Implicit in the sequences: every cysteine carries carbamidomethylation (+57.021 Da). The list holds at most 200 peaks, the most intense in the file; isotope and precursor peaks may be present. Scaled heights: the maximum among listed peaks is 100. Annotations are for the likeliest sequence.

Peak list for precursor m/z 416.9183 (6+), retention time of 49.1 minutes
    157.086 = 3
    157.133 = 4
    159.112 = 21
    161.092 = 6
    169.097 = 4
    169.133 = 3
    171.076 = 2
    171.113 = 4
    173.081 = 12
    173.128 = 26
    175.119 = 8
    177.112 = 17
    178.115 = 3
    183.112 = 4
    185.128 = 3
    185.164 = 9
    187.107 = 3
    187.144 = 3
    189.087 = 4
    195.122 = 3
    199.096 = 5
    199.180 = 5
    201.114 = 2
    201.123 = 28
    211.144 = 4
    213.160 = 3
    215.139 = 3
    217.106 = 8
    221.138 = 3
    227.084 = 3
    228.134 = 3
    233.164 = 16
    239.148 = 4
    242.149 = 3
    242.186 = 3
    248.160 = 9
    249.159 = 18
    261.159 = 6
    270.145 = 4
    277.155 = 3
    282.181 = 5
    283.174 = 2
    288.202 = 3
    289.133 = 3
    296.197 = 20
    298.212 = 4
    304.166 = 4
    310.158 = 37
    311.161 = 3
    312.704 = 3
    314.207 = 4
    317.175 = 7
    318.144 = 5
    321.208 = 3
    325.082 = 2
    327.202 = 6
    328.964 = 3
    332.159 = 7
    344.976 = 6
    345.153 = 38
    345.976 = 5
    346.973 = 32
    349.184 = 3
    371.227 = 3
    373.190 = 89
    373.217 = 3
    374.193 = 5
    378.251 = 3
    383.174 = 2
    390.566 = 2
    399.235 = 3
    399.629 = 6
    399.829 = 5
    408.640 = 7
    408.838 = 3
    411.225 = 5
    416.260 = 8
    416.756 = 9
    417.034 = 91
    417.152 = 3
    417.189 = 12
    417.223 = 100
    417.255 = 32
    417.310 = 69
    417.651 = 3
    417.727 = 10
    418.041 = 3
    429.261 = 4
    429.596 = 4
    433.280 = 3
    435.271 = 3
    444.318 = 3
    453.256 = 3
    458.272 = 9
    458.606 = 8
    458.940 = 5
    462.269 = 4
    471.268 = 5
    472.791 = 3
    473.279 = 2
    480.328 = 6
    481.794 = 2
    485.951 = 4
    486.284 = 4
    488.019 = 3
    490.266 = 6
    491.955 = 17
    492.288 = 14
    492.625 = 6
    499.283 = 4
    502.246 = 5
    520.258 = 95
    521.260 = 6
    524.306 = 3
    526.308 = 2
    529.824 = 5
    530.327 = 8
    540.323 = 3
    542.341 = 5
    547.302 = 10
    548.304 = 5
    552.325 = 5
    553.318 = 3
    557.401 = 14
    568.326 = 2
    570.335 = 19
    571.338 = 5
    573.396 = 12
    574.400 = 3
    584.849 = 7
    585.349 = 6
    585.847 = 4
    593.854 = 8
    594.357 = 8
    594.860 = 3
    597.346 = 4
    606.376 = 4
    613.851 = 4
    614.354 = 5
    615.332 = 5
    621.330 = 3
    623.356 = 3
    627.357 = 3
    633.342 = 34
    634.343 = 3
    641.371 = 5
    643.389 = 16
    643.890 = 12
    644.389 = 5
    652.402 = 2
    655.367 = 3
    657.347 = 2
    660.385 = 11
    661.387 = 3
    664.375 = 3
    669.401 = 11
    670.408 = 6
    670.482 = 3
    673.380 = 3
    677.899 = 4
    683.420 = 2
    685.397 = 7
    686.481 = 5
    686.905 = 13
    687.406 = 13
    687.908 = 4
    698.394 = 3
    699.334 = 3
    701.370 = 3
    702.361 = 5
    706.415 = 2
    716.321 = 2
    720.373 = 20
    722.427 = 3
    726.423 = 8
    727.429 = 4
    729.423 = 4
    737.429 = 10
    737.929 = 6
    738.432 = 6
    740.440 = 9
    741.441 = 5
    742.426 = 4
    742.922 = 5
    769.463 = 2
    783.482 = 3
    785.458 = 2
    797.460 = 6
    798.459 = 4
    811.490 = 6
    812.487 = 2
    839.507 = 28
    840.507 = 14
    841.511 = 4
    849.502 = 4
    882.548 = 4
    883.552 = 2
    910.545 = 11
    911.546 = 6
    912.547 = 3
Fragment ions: 248.160 y2 +TK | 411.225 y3 +Y | 524.306 y4 +L | 652.402 y5 +K | 529.824 y8(2+) +HRL | 593.854 y9(2+) +Q | 643.389 y10(2+) +V | 429.261 y10(3+) | 686.905 y11(2+) +S | 458.272 y11(3+) | 737.429 y12(2+) +T | 491.955 y12(3+) | 570.335 b5 | 669.401 b6 +V | 839.507 b8 +LG | 910.545 b9 +A | 584.849 y9-H2O(2+) | 677.899 y11-H2O(2+) | 785.458 y13-NH3(2+) | 552.325 b5-H2O | 277.155 b5-NH3(2+) | 542.341 a5 | 882.548 a9 | 429.596 y10(3+) 13C | 458.606 y11(3+) 13C | 458.940 y11(3+) 13C2 | 492.288 y12(3+) 13C | 492.625 y12(3+) 13C2 | 571.338 b5 13C | 585.349 y9-H2O(2+) 13C | 585.847 y9-H2O(2+) 13C2 | 594.357 y9(2+) 13C | 594.860 y9(2+) 13C2 | 643.890 y10(2+) 13C | 644.389 y10(2+) 13C2 | 670.408 b6 13C | 687.406 y11(2+) 13C | 687.908 y11(2+) 13C2 | 737.929 y12(2+) 13C | 738.432 y12(2+) 13C2 | 840.507 b8 13C | 841.511 b8 13C2 | 883.552 a9 13C | 911.546 b9 13C | 912.547 b9 13C2
Proposed peptide: VNRLSVLGAITSVQHRLKLYTK
Certainty: 98%
Mods: none
Formula: C112H194N34O30
Calculated mass: 2495.4700 Da
Precursor mass error: -1.5 ppm
Explained intensity: 20%
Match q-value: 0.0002
Source protein: Eukaryotic peptide chain release factor subunit 1 (eRF1, Q9VPH7)
Protein positions: 66-87
Taxon: Drosophila melanogaster
Residues the ladder does not order: V1-S5, L7-G8, H15-L17, T21-K22

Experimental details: The sample under study is from Drosophila melanogaster. The sample: material: ovary; genotype: transgenic Zucchini-TurboID; treatment: bait: Zucchini-TurboID; extract: streptavidin-enriched biotinylated peptides. The proteins underwent trypsin digestion. Spectra were acquired by HCD fragmentation; the instrument was Orbitrap Eclipse.